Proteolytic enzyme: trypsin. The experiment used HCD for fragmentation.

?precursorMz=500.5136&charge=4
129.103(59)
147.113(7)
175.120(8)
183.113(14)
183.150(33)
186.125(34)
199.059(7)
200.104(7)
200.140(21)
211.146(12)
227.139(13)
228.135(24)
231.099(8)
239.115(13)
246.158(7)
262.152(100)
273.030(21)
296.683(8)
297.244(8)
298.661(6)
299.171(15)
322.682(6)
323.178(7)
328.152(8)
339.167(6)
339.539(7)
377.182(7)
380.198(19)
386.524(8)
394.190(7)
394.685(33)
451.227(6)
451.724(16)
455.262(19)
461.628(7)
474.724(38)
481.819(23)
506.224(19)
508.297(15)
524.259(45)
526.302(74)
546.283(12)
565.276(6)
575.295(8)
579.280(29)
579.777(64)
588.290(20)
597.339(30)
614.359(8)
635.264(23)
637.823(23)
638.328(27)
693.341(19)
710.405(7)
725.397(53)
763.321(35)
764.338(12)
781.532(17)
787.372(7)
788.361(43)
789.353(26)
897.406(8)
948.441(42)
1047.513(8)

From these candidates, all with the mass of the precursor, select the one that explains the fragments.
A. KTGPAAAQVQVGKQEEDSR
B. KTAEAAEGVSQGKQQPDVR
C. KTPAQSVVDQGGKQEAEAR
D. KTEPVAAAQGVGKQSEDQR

A, peptide KTGPAAAQVQVGKQEEDSR.

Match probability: 0.99
Ion assignments: 175.120: y1 | 262.152: y2 | 377.182: y3 | 506.224: y4 | 635.264: y5 | 763.321: y6 | 948.441: y8 | 474.724: y8++ | 1047.513: y9 | 524.259: y9++ | 588.290: y10++ | 637.823: y11++ | 455.262: b5 | 228.135: b5++ | 526.302: b6 | 597.339: b7 | 299.171: b7++ | 725.397: b8 | 579.280: y10-H2O++ | 579.777: y10-NH3++ | 693.341: y12-NH3++ | 186.125: int GK | 200.104: int AQ | 638.328: y11++ isotope